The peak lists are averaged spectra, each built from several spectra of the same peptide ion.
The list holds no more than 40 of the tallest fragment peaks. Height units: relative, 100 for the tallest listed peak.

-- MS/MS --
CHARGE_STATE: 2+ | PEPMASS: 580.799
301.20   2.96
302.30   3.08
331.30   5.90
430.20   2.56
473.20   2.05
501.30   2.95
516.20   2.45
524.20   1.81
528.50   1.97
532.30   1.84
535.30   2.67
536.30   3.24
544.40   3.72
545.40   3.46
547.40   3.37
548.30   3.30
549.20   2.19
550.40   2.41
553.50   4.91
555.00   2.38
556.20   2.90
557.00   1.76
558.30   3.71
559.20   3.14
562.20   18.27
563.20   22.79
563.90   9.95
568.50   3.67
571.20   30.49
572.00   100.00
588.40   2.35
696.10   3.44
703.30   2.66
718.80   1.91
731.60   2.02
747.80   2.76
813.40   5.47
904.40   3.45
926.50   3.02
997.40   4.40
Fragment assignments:
  331.30 y_3+
  501.30 y_5+
  556.20 b_5-NH3+
  572.00 parent-H2O++
  588.40 y_6+
  813.40 b_8-NH3+
  904.40 y_9+
  926.50 b_9-NH3+
  997.40 b_10-NH3+
Top hit: QQSNDSAVLAK [high]
Modifications: none; Formula: C47H81N15O19; Bond coverage: 4 of 10

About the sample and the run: In terms of species, the sample is from Schizosaccharomyces pombe. Dissociation method: CID. Fragment m/z values are accurate only to about 0.5.